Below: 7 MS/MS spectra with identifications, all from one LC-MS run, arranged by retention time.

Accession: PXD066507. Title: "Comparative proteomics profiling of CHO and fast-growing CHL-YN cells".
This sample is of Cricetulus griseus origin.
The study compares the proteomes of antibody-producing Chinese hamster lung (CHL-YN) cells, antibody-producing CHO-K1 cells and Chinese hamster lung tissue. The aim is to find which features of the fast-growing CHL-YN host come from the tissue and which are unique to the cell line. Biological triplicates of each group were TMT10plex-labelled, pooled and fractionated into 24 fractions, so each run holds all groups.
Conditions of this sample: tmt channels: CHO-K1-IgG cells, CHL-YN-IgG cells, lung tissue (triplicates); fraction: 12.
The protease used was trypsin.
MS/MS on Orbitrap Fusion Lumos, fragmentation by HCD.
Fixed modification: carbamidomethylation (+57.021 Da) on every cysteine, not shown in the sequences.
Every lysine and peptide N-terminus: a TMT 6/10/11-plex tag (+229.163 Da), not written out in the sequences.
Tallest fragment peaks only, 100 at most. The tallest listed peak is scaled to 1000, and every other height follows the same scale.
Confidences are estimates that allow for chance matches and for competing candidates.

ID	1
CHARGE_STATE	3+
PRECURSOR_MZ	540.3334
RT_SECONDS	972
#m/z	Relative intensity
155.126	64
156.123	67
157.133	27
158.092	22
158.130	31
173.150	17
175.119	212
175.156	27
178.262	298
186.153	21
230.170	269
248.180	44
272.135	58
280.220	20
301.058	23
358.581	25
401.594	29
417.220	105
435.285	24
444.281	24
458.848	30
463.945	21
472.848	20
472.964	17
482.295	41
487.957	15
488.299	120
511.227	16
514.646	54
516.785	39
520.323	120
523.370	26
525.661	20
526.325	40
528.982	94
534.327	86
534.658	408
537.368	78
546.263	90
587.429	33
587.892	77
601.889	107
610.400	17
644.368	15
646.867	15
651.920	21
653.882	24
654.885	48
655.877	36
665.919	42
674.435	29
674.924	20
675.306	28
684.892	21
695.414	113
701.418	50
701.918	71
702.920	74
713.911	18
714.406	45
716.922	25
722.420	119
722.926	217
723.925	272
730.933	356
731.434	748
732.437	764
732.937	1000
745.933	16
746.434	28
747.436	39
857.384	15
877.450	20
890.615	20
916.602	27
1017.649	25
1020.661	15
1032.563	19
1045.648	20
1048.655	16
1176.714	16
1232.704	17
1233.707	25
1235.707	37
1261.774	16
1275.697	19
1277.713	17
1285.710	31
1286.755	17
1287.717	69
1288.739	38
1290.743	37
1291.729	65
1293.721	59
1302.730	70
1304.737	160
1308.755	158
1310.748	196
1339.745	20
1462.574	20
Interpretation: KKEEQNR
Confidence: 99%
Elemental formula: C61[13C]12H126N17[15N]3O20
Order taken from the database: none
Identified fragments:
y1: 175.119
y3: 417.220
y4: 546.263
y5: 675.306
y6: 1032.563
y6++: 516.785
b1: 587.429
b2++: 472.848
b3++: 537.368
b4++: 601.889
b5++: 665.919
y1-NH3: 158.092
y2-NH3: 272.135
precursor-H2O+++: 534.327
precursor-NH3+++: 534.658
intact tag: 230.170

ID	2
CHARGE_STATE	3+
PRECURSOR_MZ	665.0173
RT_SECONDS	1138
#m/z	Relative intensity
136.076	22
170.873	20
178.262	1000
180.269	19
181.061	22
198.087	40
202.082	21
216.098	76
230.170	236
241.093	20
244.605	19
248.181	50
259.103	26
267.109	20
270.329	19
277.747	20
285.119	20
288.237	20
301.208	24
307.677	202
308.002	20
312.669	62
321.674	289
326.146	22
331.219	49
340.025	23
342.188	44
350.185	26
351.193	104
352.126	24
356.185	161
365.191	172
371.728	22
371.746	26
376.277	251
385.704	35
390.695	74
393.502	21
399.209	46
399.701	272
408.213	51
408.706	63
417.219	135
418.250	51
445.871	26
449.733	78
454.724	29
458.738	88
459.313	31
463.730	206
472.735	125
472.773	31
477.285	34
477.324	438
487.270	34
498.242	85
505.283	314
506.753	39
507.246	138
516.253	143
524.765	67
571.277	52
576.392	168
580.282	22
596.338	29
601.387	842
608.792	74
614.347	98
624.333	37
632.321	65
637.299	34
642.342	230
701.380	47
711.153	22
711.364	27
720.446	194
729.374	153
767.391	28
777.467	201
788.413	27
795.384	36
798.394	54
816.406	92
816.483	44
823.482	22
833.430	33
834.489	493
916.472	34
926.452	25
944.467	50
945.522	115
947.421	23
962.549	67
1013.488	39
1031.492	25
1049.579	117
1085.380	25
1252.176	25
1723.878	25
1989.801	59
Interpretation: TSSHSSQSQGGGSVTK
Confidence: 99%
Elemental formula: C75[13C]8H139N23[15N]2O31
Order taken from the database: G12-S13
Identified fragments:
y1: 376.277
y2: 477.324
y3: 576.392
y5: 720.446
y6: 777.467
y7: 834.489
y8: 962.549
y9: 1049.579
b1: 331.219
b2: 418.250
b3: 505.283
b4: 642.342
b4++: 321.674
b5: 729.374
b5++: 365.191
b6: 816.406
b6++: 408.706
b7: 944.467
b7++: 472.735
b8: 1031.492
b8++: 516.253
b9++: 580.282
b10++: 608.792
b11++: 637.299
y2-H2O: 459.313
y7-H2O: 816.483
y8-NH3: 945.522
y8-H2O++: 472.773
b3-H2O: 487.270
b4-H2O: 624.333
b4-H2O++: 312.669
b5-H2O: 711.364
b5-H2O++: 356.185
b6-H2O: 798.394
b6-H2O++: 399.701
b7-H2O: 926.452
b7-H2O++: 463.730
b8-H2O: 1013.488
b8-H2O++: 507.246
b9-H2O++: 571.277
a3: 477.285
a4: 614.347
a5: 701.380
a6: 788.413
a7: 916.472
int(SQ-H2O): 198.087
int(GGS): 202.082
int(SQ): 216.098
int(GGGS): 259.103
intact tag: 230.170

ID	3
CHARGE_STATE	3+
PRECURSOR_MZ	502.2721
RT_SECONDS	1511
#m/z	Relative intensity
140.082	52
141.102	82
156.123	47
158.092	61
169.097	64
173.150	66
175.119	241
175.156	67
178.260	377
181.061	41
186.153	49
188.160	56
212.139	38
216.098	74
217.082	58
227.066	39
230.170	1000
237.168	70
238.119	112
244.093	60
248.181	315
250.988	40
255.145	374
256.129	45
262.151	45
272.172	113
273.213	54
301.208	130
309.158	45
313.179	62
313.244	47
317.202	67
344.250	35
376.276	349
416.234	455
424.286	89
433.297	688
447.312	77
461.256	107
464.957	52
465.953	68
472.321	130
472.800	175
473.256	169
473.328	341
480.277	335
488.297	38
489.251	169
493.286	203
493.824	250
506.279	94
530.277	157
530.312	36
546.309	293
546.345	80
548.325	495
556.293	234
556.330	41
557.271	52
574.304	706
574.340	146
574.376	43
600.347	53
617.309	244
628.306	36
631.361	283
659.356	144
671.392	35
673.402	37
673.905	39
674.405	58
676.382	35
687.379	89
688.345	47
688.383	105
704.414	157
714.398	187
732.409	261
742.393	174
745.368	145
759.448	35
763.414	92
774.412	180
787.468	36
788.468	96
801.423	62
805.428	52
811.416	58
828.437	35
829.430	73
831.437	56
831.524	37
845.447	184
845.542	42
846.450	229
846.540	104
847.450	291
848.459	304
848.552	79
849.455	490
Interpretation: GSDQAGADTPK
Confidence: 90%
Elemental formula: C57[13C]8H107N15[15N]2O23
Order taken from the database: G1-D3, A7-D8
Identified fragments:
y1: 376.276
y2: 473.328
y2++: 237.168
y3: 574.376
b3: 489.251
b4: 617.309
b5: 688.345
b6: 745.368
y4-H2O: 671.392
a3: 461.256
intact tag: 230.170

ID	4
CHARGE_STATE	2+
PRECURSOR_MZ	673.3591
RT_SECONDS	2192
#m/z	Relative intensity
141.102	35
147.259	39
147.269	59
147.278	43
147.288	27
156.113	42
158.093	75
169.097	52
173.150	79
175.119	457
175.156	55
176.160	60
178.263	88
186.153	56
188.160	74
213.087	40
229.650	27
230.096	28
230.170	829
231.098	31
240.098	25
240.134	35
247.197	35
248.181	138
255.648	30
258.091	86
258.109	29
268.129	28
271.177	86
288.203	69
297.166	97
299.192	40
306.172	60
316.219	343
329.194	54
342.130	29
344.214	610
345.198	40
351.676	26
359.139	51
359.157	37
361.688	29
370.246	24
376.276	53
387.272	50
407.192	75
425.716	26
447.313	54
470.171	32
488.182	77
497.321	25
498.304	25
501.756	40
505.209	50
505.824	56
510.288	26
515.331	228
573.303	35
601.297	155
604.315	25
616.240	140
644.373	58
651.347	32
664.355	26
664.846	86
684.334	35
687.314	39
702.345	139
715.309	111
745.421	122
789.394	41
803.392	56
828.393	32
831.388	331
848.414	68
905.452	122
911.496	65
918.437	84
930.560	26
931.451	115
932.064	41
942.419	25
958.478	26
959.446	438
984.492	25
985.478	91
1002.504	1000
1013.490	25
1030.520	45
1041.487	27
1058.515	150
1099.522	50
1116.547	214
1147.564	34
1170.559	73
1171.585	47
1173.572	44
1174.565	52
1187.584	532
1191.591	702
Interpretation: NPCTEQVLR
Confidence: 99%
Elemental formula: C53[13C]4H97N16[15N]O18S
Order taken from the database: none
Identified fragments:
y1: 175.119
y2: 288.203
y3: 387.272
y4: 515.331
y5: 644.373
y6: 745.421
y7: 905.452
y8: 1002.504
y8++: 501.756
b1: 344.214
b3: 601.297
b4: 702.345
b5: 831.388
b6: 959.446
b7: 1058.515
y1-NH3: 158.093
y2-NH3: 271.177
y3-NH3: 370.246
y4-H2O: 497.321
y4-NH3: 498.304
y8-H2O: 984.492
y8-NH3: 985.478
b4-H2O: 684.334
b6-NH3: 942.419
b7-NH3: 1041.487
a1: 316.219
a3: 573.303
a5: 803.392
a6: 931.451
a7: 1030.520
precursor-H2O++: 664.355
precursor-NH3++: 664.846
int(TE-H2O): 213.087
int(PC-CO): 230.096
int(TE): 231.098
int(EQ-H2O): 240.098
int(PC): 258.091
int(EQ): 258.109
int(PCT): 359.139
int(TEQ): 359.157
int(PCTE): 488.182
int(PCTEQ): 616.240
int(PCTEQV): 715.309
intact tag: 230.170

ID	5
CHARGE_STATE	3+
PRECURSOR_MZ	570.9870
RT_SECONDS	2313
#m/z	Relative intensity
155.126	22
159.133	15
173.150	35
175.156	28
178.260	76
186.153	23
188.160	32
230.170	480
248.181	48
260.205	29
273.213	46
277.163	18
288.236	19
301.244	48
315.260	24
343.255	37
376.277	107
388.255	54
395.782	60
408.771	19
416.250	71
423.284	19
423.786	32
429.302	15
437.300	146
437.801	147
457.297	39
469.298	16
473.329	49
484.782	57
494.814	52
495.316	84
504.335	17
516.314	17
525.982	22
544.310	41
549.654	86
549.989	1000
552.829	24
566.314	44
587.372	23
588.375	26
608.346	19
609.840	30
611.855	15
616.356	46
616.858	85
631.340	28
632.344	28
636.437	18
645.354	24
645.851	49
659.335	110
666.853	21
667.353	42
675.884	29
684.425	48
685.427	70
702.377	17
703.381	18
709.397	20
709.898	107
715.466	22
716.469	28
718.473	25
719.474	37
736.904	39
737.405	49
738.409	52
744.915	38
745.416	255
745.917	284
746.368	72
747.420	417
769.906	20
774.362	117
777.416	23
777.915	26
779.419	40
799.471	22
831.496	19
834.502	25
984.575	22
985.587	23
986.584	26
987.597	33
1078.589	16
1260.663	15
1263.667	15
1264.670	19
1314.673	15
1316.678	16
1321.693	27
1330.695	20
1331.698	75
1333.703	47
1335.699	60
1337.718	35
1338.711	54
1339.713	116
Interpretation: WQDDM[Oxidation]GKK
Confidence: 90%
Elemental formula: C67[13C]12H126N15[15N]3O21S
Order taken from the database: G6-K7
Identified fragments:
y1: 376.277
y3++: 395.782
y4++: 469.298
b1: 416.250
b2: 544.310
b3: 659.335
b4: 774.362
y4-CH4SO++: 437.300
a1: 388.255
a2: 516.314
a3: 631.340
a4: 746.368
precursor-CH4SO+++: 549.654
intact tag: 230.170
y4-CH4SO++ 13C: 437.801

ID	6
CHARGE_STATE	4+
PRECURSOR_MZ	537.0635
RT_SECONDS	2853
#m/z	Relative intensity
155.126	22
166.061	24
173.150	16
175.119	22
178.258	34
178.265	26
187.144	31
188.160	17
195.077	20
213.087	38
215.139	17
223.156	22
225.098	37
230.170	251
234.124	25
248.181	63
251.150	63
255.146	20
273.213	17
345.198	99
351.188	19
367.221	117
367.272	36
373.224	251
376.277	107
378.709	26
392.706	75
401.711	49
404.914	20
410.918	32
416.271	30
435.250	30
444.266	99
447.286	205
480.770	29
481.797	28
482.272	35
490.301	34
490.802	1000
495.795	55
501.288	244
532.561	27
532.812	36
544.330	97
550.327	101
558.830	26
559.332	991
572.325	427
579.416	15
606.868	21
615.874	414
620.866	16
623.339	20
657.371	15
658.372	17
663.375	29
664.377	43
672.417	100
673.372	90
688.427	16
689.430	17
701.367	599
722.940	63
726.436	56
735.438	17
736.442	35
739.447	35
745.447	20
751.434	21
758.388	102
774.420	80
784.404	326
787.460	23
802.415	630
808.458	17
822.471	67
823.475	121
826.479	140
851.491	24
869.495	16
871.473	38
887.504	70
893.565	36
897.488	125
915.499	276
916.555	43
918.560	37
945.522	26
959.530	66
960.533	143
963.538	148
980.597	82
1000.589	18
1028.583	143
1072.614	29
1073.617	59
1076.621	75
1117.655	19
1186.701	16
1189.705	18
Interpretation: DVGAETLLHSCKK
Confidence: 99%
Elemental formula: C85[13C]12H164N21[15N]3O27S
Order taken from the database: none
Identified fragments:
y1: 376.277
y2++: 367.272
y3: 893.565
y3++: 447.286
y4: 980.597
y4++: 490.802
y5: 1117.655
y5++: 559.332
y5+++: 373.224
y6++: 615.874
y6+++: 410.918
y7++: 672.417
y8++: 722.940
y9++: 787.460
y11++: 851.491
b1: 345.198
b2: 444.266
b3: 501.288
b4: 572.325
b5: 701.367
b6: 802.415
b7: 915.499
b8: 1028.583
y4-H2O++: 481.797
y5-H2O++: 550.327
y6-H2O++: 606.868
b6-H2O: 784.404
b7-H2O: 897.488
a2: 416.271
a4: 544.330
a5: 673.372
a6: 774.420
a7: 887.504
a8: 1000.589
precursor-H2O++++: 532.561
precursor-NH3++++: 532.812
int(TL-CO): 187.144
int(TL): 215.139
int(LH-CO): 223.156
int(HS): 225.098
int(LH): 251.150
intact tag: 230.170

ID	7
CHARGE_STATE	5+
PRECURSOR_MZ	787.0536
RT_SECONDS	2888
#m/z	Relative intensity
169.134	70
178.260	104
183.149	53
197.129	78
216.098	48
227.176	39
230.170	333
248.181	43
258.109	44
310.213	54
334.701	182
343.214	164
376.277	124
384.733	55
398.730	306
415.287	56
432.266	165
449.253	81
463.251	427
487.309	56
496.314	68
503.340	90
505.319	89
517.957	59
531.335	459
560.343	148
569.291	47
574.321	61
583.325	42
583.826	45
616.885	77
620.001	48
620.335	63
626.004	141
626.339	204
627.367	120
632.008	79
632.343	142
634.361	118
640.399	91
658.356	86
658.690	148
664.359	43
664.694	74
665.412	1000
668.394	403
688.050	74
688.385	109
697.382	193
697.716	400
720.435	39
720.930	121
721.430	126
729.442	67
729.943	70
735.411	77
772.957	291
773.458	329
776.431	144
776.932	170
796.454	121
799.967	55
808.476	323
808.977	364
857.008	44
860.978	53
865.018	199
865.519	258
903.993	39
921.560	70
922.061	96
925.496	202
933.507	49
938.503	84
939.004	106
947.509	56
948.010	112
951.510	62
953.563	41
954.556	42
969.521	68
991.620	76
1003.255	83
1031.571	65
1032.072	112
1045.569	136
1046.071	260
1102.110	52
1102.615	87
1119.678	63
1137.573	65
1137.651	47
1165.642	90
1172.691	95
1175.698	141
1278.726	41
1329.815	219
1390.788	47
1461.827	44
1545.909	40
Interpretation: TTVHQEPDGKPASSPVILASQPIQKEEK
Confidence: 99%
Elemental formula: C163[13C]16H296N40[15N]4O53
Order taken from the database: T1-T2, P7-D8, G9-K10, P11-S13
Identified fragments:
y1: 376.277
y2: 505.319
y3: 634.361
y4: 991.620
y4++: 496.314
y5: 1119.678
y5++: 560.343
y6++: 616.885
y7: 1329.815
y7++: 665.412
y8++: 729.442
y9++: 772.957
y10++: 808.476
y11++: 865.018
y12++: 921.560
b2: 432.266
b3: 531.335
b4: 668.394
b4++: 334.701
b5: 796.454
b5++: 398.730
b6: 925.496
b6++: 463.251
b8: 1137.573
b8++: 569.291
b10++: 776.431
b10+++: 517.957
b13++: 903.993
b14++: 947.509
b14+++: 632.008
b15+++: 664.359
b16++: 1045.569
b16+++: 697.382
b17++: 1102.110
y2-H2O: 487.309
y8-H2O++: 720.435
y8-NH3++: 720.930
y10-NH3++: 799.967
b14-H2O++: 938.503
b14-NH3++: 939.004
a3: 503.340
a4: 640.399
int(PV-CO): 169.134
int(PV): 197.129
int(SQ): 216.098
int(IL): 227.176
int(QE): 258.109
int(PVI): 310.213
int(GK): 415.287
int(PDGK): 627.367
intact tag: 230.170
b14+++ 13C: 632.343
b15+++ 13C: 664.694
b16+++ 13C: 697.716
y8-NH3++ 13C: 721.430
y8++ 13C: 729.943
y9++ 13C: 773.458
b10++ 13C: 776.932
y10++ 13C: 808.977
y11++ 13C: 865.519
y12++ 13C: 922.061
b14++ 13C: 948.010
b16++ 13C: 1046.071
b17++ 13C: 1102.615